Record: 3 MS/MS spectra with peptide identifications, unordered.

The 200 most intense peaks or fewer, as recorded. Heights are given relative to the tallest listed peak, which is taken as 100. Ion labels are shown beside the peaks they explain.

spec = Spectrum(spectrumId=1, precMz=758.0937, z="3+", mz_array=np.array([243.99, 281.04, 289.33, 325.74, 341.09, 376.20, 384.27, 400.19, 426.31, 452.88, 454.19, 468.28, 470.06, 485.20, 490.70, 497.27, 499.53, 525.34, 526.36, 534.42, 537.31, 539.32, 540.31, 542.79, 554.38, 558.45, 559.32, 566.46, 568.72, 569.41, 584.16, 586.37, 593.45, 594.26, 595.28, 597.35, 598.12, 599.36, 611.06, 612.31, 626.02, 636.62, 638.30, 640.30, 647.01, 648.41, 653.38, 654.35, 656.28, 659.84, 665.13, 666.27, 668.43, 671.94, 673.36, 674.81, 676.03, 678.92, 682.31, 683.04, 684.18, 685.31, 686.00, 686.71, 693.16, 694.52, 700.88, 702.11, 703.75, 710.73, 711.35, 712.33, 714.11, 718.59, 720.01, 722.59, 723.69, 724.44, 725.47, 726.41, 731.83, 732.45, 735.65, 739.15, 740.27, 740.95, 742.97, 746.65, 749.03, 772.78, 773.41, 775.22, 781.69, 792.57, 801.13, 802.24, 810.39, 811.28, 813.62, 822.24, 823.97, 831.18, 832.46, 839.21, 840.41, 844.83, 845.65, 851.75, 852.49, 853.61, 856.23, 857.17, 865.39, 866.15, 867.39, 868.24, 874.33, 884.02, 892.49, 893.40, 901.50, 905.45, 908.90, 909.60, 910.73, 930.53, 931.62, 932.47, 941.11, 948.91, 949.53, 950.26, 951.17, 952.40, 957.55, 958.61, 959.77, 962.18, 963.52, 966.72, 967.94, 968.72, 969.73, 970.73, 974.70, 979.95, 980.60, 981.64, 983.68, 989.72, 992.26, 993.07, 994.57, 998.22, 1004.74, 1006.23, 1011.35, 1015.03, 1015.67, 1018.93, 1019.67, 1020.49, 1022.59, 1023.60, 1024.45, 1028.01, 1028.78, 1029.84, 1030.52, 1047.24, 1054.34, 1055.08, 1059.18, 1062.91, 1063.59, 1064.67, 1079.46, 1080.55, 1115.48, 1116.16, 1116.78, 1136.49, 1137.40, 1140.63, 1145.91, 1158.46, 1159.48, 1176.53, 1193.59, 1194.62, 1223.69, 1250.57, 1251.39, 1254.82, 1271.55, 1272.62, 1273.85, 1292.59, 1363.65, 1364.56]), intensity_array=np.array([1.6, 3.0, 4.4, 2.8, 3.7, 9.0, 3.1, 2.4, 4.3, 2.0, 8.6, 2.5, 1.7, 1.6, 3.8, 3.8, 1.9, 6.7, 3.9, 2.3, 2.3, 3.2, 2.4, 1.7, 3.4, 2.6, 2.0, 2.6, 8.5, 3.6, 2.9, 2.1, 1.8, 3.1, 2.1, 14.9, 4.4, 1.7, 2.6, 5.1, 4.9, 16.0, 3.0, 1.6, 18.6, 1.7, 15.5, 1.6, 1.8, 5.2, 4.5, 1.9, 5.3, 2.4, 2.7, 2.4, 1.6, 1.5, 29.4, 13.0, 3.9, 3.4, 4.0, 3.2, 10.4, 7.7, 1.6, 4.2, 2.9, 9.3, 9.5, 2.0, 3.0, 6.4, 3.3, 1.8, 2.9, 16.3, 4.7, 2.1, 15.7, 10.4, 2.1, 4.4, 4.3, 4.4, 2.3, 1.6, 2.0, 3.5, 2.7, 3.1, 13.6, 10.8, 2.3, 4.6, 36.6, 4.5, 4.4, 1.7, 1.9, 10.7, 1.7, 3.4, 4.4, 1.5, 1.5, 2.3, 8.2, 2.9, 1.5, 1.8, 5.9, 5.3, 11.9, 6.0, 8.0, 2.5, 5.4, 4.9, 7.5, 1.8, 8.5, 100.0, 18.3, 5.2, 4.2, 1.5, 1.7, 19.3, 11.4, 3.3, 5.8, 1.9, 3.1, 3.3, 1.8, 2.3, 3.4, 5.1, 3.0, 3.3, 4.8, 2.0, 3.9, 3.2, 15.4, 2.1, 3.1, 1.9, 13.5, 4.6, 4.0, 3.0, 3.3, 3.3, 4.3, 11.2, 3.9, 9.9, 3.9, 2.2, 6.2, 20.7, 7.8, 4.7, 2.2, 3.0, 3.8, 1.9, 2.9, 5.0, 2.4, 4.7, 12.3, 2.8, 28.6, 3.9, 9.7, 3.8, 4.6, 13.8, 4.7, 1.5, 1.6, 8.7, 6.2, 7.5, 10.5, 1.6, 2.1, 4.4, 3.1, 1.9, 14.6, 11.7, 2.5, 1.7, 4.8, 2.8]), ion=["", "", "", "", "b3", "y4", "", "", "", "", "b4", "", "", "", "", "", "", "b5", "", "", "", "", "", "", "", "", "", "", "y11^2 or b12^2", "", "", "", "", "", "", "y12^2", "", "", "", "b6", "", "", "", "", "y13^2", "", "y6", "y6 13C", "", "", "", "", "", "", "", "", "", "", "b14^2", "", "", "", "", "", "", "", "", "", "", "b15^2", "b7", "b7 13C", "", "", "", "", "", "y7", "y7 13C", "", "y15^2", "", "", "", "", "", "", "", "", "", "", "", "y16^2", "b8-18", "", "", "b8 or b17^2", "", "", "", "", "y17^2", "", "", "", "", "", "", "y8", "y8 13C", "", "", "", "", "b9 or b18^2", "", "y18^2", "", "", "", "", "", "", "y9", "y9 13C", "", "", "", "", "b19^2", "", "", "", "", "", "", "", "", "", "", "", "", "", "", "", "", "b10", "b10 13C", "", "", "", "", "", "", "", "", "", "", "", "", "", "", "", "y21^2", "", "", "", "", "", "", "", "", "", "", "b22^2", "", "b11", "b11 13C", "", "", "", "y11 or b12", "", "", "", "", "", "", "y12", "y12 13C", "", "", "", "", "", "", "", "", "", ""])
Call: IINIASVVGLVGNIGQANYSAAK
Certainty: very high, 99%

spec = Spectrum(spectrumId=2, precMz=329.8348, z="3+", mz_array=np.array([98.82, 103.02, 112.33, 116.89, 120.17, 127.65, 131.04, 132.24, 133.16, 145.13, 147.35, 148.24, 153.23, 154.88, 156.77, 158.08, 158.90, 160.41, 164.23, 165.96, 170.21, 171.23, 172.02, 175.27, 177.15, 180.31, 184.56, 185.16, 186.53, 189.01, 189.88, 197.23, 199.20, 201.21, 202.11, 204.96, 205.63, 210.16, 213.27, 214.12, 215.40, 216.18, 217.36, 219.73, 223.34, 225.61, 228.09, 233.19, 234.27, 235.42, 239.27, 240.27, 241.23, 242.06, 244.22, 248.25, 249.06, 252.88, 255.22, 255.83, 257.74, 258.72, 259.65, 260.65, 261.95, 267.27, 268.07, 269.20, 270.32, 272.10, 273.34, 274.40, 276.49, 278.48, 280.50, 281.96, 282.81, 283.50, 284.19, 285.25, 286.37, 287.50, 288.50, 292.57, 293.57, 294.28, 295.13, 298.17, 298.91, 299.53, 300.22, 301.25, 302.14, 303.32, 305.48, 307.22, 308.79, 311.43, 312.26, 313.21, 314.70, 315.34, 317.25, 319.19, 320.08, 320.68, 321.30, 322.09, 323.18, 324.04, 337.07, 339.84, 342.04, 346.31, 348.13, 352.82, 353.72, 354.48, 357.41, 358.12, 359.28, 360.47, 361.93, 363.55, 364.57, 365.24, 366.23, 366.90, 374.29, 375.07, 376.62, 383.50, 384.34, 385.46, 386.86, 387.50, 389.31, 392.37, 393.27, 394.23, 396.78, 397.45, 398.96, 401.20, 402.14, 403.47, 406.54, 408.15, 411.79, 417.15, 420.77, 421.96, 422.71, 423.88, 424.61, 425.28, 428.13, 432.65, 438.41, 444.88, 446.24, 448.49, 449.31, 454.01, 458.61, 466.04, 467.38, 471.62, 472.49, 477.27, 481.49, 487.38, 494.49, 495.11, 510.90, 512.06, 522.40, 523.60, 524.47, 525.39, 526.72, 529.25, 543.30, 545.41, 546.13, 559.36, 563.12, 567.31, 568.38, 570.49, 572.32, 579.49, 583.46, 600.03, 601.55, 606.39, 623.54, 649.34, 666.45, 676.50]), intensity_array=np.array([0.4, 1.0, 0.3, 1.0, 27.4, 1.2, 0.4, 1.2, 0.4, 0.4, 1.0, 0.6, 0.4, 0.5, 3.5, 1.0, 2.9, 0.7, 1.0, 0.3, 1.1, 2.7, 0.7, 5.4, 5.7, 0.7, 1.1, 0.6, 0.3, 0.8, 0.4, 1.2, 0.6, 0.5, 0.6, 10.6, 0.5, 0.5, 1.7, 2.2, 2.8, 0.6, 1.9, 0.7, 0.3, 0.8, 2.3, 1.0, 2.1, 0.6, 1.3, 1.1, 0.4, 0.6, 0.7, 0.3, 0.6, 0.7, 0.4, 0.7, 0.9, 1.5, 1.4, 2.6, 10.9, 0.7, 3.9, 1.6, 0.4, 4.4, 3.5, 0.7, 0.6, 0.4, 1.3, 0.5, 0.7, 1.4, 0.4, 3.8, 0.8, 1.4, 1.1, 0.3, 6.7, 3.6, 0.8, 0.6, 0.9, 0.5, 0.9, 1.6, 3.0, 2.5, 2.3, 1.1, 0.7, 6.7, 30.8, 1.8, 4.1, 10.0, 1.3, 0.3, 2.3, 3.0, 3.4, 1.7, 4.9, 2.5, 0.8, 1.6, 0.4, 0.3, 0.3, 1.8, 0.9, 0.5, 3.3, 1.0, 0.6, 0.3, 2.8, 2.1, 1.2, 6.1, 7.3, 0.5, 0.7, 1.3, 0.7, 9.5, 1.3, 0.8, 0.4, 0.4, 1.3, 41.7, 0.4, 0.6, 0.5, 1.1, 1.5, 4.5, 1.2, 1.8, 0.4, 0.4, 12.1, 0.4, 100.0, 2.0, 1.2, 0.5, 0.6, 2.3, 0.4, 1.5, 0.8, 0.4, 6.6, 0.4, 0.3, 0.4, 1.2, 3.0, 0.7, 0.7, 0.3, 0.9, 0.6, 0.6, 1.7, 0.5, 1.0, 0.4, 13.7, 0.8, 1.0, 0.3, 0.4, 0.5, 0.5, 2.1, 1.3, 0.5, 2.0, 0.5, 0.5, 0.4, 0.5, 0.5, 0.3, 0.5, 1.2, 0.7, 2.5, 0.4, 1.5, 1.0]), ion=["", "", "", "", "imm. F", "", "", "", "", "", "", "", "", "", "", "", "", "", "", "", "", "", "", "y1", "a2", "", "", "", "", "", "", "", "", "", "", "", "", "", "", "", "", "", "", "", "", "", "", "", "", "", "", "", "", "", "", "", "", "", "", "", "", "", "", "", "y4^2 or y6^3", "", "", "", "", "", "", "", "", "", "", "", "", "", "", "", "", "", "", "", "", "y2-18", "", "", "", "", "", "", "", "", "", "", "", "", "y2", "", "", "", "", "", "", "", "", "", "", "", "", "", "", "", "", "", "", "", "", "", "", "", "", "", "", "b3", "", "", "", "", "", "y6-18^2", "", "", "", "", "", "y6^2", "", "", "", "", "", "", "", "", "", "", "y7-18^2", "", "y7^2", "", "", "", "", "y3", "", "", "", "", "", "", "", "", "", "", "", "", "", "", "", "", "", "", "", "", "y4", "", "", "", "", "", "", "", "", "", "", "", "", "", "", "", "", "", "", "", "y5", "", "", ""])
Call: FGC[Carbamidomethyl]TPLHR
Certainty: very high, 99%

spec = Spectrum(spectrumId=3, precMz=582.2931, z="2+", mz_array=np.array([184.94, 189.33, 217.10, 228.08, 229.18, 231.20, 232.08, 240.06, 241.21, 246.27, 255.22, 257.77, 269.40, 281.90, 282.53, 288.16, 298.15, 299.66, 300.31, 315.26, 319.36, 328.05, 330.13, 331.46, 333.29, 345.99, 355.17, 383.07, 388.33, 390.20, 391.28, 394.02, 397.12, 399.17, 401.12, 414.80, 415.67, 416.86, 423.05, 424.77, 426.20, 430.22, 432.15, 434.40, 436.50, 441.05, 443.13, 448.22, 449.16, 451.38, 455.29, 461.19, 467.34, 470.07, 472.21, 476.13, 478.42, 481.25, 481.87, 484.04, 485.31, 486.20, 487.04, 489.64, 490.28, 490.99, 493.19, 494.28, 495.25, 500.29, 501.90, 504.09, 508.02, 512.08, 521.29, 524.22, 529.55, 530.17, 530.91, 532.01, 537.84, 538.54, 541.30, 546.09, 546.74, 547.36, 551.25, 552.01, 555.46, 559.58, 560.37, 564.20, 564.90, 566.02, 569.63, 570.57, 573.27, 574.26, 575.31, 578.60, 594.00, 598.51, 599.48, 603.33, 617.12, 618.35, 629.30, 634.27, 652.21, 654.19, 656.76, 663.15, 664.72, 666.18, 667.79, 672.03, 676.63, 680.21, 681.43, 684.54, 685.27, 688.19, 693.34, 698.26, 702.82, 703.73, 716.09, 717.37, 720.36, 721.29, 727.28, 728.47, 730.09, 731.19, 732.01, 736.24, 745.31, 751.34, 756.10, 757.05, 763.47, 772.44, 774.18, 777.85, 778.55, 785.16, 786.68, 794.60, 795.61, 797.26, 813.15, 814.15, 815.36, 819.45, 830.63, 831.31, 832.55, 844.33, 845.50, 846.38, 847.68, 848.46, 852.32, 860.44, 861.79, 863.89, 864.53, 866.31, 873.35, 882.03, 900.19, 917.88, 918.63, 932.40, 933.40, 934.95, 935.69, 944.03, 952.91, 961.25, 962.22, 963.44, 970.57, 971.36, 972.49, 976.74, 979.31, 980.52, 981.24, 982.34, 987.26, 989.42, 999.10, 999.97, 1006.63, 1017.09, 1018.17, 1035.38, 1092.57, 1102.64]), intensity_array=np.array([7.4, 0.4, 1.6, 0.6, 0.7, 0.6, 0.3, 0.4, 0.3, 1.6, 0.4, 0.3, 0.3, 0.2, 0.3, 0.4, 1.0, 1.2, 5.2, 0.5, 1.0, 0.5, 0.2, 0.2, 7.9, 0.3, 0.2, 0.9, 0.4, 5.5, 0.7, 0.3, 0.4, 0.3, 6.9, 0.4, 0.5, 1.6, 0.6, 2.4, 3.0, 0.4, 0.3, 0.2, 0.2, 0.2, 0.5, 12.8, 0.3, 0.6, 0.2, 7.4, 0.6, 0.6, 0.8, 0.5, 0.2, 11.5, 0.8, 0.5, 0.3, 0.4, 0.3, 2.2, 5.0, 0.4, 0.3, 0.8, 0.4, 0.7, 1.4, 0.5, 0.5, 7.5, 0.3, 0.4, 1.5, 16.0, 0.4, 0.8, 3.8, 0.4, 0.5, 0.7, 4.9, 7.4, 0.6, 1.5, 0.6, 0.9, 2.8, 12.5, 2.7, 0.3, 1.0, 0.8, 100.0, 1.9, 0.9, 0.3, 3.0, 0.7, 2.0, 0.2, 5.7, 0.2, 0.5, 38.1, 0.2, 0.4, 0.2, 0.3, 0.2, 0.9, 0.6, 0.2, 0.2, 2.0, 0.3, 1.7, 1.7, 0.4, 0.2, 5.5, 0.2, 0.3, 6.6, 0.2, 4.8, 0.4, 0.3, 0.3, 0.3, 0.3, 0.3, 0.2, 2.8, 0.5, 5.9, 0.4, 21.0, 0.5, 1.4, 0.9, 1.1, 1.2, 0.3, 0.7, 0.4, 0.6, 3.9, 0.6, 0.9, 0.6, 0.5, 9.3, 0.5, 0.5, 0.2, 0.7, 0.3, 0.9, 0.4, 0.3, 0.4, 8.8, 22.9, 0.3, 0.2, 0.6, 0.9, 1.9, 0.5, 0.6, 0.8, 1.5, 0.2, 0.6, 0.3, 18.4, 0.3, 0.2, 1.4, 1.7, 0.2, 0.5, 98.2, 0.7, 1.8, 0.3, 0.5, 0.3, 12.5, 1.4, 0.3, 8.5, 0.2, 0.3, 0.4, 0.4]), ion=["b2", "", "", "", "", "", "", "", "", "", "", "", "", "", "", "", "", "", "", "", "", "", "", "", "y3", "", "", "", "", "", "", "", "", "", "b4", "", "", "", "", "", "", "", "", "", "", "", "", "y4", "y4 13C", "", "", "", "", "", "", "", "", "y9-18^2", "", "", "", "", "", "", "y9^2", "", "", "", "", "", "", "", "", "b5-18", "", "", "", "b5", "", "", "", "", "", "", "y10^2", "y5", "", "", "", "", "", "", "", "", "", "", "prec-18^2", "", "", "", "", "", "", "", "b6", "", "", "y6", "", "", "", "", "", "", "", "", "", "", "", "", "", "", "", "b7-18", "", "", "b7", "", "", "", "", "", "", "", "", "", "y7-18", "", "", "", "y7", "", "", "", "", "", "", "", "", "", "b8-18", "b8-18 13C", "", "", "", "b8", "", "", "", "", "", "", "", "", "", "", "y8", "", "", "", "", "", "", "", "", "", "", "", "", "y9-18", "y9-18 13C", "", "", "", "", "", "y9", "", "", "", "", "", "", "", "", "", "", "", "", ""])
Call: ALDTESVDSVK
Certainty: very high, 99%

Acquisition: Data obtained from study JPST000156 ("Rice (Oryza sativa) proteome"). Species sampled: Oryza sativa. Shotgun proteogenomics of undifferentiated cultured rice cells to build a proteome database that maps peptides to the rice genome and finds novel gene features. Tryptic digests were analysed unfractionated or after strong cation exchange or isoelectric focusing fractionation. Proteolytic enzyme: trypsin. The mass spectrometer was LTQ Orbitrap. Fragments were measured at unit resolution, so match them within 0.5 m/z.